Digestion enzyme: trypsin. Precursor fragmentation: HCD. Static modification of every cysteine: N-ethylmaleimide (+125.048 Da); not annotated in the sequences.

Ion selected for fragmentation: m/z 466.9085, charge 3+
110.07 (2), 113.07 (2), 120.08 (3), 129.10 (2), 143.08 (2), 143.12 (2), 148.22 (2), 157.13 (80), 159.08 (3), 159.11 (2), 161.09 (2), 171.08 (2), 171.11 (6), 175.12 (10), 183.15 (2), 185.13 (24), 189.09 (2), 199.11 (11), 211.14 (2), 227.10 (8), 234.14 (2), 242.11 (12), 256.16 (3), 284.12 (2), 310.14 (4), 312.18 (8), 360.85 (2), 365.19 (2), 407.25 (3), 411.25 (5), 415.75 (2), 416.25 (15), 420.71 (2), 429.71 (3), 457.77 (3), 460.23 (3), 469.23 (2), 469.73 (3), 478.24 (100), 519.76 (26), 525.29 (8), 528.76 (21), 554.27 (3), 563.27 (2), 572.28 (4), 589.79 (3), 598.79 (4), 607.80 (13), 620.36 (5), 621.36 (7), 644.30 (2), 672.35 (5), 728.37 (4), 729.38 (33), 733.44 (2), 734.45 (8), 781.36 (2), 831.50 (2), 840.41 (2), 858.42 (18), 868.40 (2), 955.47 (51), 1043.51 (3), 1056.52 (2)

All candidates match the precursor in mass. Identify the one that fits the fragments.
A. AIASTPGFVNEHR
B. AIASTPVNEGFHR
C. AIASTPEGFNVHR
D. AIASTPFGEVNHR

C

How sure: 0.99
Peak labels: 478.24 is y8(2+) | 157.13 is a2 | 955.47 is y8 | 729.38 is y6 | 519.76 is y9-H2O(2+) | 185.13 is b2 | 528.76 is y9(2+) | 858.42 is y7 | 607.80 is y11(2+) | 199.11 is internal TP | 175.12 is y1 | 227.10 is internal PE | 525.29 is y4 | 312.18 is y2 | 171.11 is internal TP-CO | 411.25 is y3 | 672.35 is y5 | 572.28 is y10(2+) | 598.79 is y11-H2O(2+) | 120.08 is Imm-F | 469.73 is y8-NH3(2+) | 256.16 is b3 | 429.71 is y7(2+) | 159.08 is internal AS | 1056.52 is y9 | 469.23 is y8-H2O(2+) | 284.12 is internal PEG | 420.71 is y7-H2O(2+) | 365.19 is y6(2+) | 110.07 is Imm-H | 171.08 is internal ST-H2O | 189.09 is internal ST | 840.41 is y7-H2O | 161.09 is internal ST-CO | 644.30 is internal PEGFNV | 563.27 is y10-H2O(2+)